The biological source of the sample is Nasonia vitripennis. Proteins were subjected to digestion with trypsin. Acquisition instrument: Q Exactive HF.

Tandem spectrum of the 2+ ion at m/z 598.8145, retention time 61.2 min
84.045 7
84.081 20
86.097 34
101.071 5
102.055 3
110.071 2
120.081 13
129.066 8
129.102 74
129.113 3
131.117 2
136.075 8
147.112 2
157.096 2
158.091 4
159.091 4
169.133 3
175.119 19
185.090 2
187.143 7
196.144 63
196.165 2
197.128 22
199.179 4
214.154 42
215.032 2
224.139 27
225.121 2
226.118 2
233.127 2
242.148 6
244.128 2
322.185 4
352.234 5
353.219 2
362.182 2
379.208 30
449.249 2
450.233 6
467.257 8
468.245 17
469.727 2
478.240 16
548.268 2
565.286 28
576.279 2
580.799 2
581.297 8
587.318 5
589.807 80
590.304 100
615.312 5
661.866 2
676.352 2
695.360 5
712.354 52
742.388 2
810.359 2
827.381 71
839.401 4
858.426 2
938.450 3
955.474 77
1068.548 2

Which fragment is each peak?
590.30 parent-NH3 2+ | 589.81 parent-H2O 2+ | 955.47 y7 | 827.38 y6 | 712.35 y5 | 214.15 a2 | 86.10 Imm-L/I | 379.21 y3 | 565.29 y4 | 224.14 b2-H2O | 84.08 Imm-K-NH3 | 175.12 y1 | 468.25 b4-NH3 | 478.24 y7 2+ | 120.08 Imm-F | 467.26 b4-H2O | 84.05 Imm-Q-NH3 | 242.15 b2 | 615.31 b5-NH3 | 101.07 a1 | 352.23 b3-H2O | 159.09 Imm-W | 322.19 y2 | 158.09 y1-NH3 | 129.11 Imm-R | 938.45 y7-NH3 | 1068.55 y8 | 353.22 b3-NH3 | 225.12 b2-NH3 | 810.36 y6-NH3 | 469.73 y7-NH3 2+ | 244.13 internal-KD | 362.18 y3-NH3

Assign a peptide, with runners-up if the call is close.
QIKDFWGFR, probability 99%

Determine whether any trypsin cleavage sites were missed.
The enzyme failed to cut after K3, giving a count of 1.

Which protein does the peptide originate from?
Beta-ureidopropionase (100114526, A0A7M7G229), residues 353 to 361.

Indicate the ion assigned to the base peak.
The signal at m/z 590.304 is annotated parent-NH3 2+: the whole peptide after loss of ammonia.